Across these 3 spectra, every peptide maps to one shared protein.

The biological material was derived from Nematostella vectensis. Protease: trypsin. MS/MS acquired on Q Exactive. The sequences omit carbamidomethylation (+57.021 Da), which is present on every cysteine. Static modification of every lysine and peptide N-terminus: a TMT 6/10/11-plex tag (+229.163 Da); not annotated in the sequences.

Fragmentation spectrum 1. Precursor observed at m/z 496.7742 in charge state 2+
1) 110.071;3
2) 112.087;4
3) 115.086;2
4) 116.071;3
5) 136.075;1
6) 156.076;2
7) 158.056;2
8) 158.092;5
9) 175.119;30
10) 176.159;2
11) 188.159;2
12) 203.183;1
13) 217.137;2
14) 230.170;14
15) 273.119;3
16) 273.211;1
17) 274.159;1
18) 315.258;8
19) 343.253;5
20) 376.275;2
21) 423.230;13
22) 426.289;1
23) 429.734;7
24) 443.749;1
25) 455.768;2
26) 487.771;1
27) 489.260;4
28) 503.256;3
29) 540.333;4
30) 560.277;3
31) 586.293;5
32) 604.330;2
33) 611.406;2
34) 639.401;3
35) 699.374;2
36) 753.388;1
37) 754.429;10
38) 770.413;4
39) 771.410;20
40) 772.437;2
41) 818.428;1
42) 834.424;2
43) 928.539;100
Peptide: LM[Oxidation]GGVDR
Conf.: 98%
Peak annotations: Imm-R-17 = 112.09 | y1-17 = 158.09 | y1 = 175.12 | cleaved tag = 230.17 | y2-17 = 273.12 | a1 = 315.26 | b1 = 343.25 | b2-64 = 426.29 | parent-18^2+ = 487.77 | y5 = 503.26 | b4-64 = 540.33 | y6-64 = 586.29 | b4 = 604.33 | b5-64 = 639.40 | b6-64 = 754.43 | b6 = 818.43

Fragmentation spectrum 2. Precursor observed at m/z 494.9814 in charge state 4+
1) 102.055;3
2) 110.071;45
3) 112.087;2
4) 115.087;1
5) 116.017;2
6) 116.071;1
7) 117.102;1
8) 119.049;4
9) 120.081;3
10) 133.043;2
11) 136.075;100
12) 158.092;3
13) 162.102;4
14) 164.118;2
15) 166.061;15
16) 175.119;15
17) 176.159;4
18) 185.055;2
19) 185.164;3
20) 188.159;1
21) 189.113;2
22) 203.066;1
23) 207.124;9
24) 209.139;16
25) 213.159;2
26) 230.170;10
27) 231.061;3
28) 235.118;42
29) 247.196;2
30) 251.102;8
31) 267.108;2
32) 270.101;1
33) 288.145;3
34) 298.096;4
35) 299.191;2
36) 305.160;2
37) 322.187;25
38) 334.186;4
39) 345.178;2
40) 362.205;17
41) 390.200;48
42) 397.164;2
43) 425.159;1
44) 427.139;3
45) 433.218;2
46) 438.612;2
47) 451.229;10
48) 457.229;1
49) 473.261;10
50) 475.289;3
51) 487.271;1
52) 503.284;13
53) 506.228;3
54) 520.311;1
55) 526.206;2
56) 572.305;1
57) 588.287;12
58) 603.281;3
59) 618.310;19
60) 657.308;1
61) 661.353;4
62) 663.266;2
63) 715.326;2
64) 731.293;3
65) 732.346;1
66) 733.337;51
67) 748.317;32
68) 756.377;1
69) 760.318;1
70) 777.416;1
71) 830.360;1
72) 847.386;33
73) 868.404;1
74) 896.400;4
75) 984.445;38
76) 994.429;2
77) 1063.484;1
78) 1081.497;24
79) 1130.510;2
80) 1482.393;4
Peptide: CLDDYPHVCHEFR
Conf.: 99%
Peak annotations: Imm-E = 102.06 | Imm-H = 110.07 | Imm-R-17 = 112.09 | Imm-F = 120.08 | Imm-C(cam) = 133.04 | Imm-Y = 136.08 | y1-17 = 158.09 | y1 = 175.12 | int(DD-28) = 203.07 | int(PH-28) = 207.12 | cleaved tag = 230.17 | int(DD) = 231.06 | int(PH) = 235.12 | int(HE) = 267.11 | int(CH-28) = 270.10 | int(CH) = 298.10 | y2-17 = 305.16 | y2 = 322.19 | int(PHV) = 334.19 | a1 = 362.21 | b1 = 390.20 | int(HVC) = 397.16 | int(CHE) = 427.14 | y3-18 = 433.22 | y3 = 451.23 | a2 = 475.29 | b2 = 503.28 | int(VCHE) = 526.21 | y4 = 588.29 | b3 = 618.31 | b4-18 = 715.33 | y5-17 = 731.29 | b4 = 733.34 | y5 = 748.32 | int(PHVCHE) = 760.32 | y6-17 = 830.36 | y6 = 847.39 | a5 = 868.40 | b5 = 896.40 | y7 = 984.45 | y8-18 = 1063.48 | y8 = 1081.50 | b7 = 1130.51

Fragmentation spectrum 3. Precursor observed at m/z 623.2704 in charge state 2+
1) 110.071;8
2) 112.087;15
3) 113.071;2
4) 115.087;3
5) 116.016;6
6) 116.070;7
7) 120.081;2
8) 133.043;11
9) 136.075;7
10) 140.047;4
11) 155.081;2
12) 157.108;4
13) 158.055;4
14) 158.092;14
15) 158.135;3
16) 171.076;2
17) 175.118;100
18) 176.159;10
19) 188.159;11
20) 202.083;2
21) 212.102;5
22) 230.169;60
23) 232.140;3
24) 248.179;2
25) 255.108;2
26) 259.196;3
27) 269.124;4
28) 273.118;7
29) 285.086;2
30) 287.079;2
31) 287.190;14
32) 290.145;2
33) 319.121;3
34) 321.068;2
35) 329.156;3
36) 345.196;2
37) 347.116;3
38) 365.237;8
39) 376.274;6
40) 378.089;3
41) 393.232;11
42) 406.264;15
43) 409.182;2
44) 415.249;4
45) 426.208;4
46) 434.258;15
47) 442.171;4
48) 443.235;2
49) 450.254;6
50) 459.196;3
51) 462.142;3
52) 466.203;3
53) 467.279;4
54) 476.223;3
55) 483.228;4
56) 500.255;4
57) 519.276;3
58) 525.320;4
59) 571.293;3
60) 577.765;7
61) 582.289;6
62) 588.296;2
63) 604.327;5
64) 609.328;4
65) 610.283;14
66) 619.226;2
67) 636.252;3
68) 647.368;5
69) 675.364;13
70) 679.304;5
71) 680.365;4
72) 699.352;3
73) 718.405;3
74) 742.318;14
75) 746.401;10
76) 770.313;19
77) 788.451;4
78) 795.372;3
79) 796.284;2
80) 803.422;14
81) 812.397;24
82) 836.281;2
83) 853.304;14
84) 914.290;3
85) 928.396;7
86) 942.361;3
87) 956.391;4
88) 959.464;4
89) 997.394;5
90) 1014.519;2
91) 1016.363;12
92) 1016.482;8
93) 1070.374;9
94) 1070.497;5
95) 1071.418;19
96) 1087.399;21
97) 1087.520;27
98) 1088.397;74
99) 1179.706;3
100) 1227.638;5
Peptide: YGCCWDR
Conf.: 99%
Peak annotations: Imm-R-17 = 112.09 | Imm-C(cam) = 133.04 | Imm-Y = 136.08 | y1-18 = 157.11 | y1-17 = 158.09 | y1 = 175.12 | cleaved tag = 230.17 | y2-17 = 273.12 | y2 = 290.15 | a1 = 365.24 | int(GCC) = 378.09 | b1 = 393.23 | b2 = 450.25 | y3-17 = 459.20 | int(CWD) = 462.14 | y3 = 476.22 | a3 = 582.29 | b3 = 610.28 | y4-17 = 619.23 | y4 = 636.25 | a4 = 742.32 | b4 = 770.31 | y5 = 796.28 | y6-17 = 836.28 | y6 = 853.30 | a5 = 928.40 | b5 = 956.39 | b6 = 1071.42

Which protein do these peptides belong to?
ShKT domain-containing protein (NEMVEDRAFT_v1g208550, A7S8T6).

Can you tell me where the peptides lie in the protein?
YGCCWDR (130-136), CLDDYPHVCHEFR (151-163), LMGGVDR (191-197).

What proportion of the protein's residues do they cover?
Out of 272 residues, 27; that is 10%.